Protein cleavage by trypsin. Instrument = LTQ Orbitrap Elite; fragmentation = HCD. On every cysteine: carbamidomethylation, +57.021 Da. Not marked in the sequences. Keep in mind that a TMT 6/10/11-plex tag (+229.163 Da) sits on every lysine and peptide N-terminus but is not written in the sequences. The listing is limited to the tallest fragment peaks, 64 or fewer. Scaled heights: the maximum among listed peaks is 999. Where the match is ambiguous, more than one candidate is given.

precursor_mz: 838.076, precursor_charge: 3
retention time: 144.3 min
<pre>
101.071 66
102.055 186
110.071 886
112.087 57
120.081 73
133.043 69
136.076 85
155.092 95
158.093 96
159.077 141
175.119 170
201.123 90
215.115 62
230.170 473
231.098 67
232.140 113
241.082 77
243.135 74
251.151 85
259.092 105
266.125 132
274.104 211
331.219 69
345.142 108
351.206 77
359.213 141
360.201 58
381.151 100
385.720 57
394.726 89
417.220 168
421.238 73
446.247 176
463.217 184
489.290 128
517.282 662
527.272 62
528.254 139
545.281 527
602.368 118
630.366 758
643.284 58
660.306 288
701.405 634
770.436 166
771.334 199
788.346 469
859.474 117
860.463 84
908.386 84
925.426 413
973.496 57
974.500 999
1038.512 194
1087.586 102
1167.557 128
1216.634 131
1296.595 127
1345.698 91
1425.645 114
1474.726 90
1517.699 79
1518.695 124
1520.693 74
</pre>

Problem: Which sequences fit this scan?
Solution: ESALASADLEEELHQDQGQGR [confident]

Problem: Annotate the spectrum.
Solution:
b8: 974.500
H immonium: 110.071
b4: 630.366
b3: 517.282
b5: 701.405
y5: 545.281
intact tag: 230.170
y8: 925.426
y6: 660.306
int(SAD): 274.104
y7-NH3: 771.334
y9: 1038.512
E immonium: 102.055
y8²⁺: 463.217
b2: 446.247
y1: 175.119
y4: 417.220
b6-H2O: 770.436
int(SA): 159.077
b1: 359.213
y5-NH3: 528.254
int(HQ): 266.125
b10: 1216.634
y10: 1167.557
a3: 489.290
y11: 1296.595
a4: 602.368
b7: 859.474
y12: 1425.645
y2: 232.140
int(ASAD): 345.142
int(EE): 259.092
b9: 1087.586
int(HQD): 381.151
y1-NH3: 158.093
b12: 1474.726
int(LH): 251.151
int(EE-H2O): 241.082
int(LE): 243.135
a1: 331.219
int(EE-CO): 231.098
Q immonium: 101.071
y2-NH3: 215.115
y6-NH3: 643.284
y3: 360.201
R-NH3 immonium: 112.087

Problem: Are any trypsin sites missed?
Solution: No site was missed.

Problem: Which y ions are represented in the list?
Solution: y1, y2, y3, y4, y5, y6, y8, y9, y10, y11 and y12.